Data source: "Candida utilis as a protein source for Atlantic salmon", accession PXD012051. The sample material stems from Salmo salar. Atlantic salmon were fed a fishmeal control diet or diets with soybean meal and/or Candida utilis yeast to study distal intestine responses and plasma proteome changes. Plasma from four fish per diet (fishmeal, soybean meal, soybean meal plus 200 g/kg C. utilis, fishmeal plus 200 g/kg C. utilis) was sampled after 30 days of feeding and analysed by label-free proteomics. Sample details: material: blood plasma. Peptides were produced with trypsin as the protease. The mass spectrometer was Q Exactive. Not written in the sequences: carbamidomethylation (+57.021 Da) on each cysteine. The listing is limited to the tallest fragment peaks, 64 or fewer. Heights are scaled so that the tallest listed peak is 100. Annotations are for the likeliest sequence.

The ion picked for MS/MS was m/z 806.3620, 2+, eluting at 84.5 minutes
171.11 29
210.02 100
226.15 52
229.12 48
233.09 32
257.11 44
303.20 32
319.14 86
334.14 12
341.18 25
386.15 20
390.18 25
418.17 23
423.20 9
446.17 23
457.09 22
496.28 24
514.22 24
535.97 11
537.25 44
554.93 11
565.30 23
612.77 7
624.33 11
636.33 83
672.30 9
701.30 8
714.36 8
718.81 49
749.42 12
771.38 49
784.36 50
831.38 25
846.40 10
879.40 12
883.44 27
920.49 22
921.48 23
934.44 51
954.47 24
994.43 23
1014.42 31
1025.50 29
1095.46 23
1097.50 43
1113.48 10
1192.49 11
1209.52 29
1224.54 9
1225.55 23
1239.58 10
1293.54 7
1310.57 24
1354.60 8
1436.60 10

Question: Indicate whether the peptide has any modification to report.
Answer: The answer is no.

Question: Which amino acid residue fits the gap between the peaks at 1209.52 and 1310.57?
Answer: The spacing comes out at 101.05. That corresponds to threonine (T), residue mass 101.05.

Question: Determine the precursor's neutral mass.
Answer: The expression (m/z − 1.00728) × 2 evaluates to 1610.709 Da.

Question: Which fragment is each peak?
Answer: y2 +HY (319.14) | y3 +A (390.18) | y4 +F (537.25) | y7 +NEV (879.40) | y8 +D (994.43) | y10 +NT (1209.52) | y11 +T (1310.57) | b2 +GL (171.11) | y10-NH3 (1192.49) | y11-NH3 (1293.54)

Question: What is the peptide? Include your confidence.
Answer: GLMTNTDNEVFAHY, confident

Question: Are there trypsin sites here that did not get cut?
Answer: No missed cleavages.

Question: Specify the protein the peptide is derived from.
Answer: Apolipoprotein B-100 (LOC123723740, A0A1S3M8S7), residues 792 to 805; the same sequence is also encoded elsewhere (other genes: 1).